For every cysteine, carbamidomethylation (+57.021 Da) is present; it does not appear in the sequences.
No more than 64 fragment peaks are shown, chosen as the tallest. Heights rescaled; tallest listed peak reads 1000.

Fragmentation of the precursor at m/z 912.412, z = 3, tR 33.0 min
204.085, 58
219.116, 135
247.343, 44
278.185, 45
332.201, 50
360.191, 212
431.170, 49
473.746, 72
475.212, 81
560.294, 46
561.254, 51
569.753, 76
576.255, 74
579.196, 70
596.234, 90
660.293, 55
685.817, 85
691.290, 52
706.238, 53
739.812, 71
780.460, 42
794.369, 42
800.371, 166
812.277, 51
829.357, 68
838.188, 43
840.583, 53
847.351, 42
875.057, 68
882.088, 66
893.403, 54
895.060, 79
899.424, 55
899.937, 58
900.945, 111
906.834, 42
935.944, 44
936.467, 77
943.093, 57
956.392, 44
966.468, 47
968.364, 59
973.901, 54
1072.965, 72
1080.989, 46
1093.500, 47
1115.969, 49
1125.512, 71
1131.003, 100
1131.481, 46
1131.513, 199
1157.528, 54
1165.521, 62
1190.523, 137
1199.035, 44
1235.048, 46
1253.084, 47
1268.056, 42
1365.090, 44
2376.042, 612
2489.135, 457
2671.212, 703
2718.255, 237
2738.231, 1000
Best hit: M[Oxidation]VLDTCMATVGAVSNPDHM[Oxidation]NQNLGK
Posterior probability: 60%
Measured neutral mass: 2734.214 Da
Annotation: 219.116 is a2 | 332.201 is a3 | 360.191 is b3 | 685.817 is y12^2 | 899.424 is y17^2 | 1131.003 is y21^2 | 1131.513 is b11-CH4SO | 2376.042 is y22 | 2489.135 is y23

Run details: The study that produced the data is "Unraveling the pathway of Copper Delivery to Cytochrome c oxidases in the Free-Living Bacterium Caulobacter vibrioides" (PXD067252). Sample organism: Caulobacter vibrioides NA1000. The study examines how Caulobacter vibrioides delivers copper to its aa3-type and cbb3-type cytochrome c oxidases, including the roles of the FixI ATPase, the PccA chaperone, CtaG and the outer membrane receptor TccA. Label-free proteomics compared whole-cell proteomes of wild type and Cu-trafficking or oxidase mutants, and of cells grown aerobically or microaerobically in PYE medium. The sample was digested using trypsin. Measurements were performed with timsTOF Pro as the instrument.